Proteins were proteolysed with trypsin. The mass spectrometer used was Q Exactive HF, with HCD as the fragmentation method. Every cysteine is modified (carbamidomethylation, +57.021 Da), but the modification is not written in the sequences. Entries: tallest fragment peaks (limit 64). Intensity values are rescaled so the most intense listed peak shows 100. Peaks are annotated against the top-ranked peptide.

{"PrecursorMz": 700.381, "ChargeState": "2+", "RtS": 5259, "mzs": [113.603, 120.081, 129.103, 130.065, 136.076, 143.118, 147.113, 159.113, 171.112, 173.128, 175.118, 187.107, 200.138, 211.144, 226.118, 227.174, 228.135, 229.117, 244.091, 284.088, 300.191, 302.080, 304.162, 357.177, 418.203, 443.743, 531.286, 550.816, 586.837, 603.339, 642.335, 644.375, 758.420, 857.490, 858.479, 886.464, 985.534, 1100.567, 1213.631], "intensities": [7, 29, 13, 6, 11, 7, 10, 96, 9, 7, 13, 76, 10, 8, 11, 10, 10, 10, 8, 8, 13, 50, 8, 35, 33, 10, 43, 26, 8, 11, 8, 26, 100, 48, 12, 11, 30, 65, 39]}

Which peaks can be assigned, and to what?
159.113 a2 | 175.118 y1 | 187.107 b2 | 200.138 internal QV-CO | 227.174 internal LL | 228.135 internal QV | 229.117 internal LD | 244.091 internal DQ | 300.191 b3 | 304.162 y2 | 357.177 internal LDQ | 418.203 y3 | 531.286 y4 | 642.335 b6 | 644.375 y5 | 758.420 y6 | 857.490 y7 | 985.534 y8 | 1100.567 y9 | 1213.631 y10

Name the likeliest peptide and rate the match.
SVLDQVNLLNER, near certain, 99%

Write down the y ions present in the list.
y1, y2, y3, y4, y5, y6, y7, y8, y9 and y10.

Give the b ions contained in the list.
b2, b3 and b6.